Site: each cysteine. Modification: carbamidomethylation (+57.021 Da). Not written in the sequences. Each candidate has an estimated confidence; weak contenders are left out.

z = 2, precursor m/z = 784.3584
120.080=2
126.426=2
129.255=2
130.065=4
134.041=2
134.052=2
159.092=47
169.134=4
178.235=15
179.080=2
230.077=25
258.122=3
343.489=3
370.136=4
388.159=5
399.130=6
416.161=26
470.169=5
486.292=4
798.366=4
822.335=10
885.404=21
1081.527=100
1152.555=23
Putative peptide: DNWAPVSYMEDLK 90%
Modifications: none; Chemical formula: C70H102N16O23S; Explained intensity: 82%; Protein match: Lipid droplet-associated hydrolase (LOC113501875, A0A7E5WE82); Location: 257-269; Taxon: Trichoplusia ni; Residues whose order the peaks leave open: D1-N2, P5-V6, Y8-K13
Explained peaks: W immonium 159.092, b2 230.077, int(WA) 258.122, a3 388.159, b3-NH3 399.130, b3 416.161, b4-NH3 470.169, y6 798.366, y7 885.404, y9 1081.527, y10 1152.555

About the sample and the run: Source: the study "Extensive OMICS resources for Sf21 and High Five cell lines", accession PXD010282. Species in the dataset: Spodoptera frugiperda and Trichoplusia ni. The sample: strain: High Five; material: cells; extract: tryptic peptides, high pH reversed-phase prefractionated; method: MaxQuant Andromeda peak list, HCD FTMS. The digest was prepared with trypsin. Where isotope peaks gave a fragment's charge, it was converted to its singly charged m/z.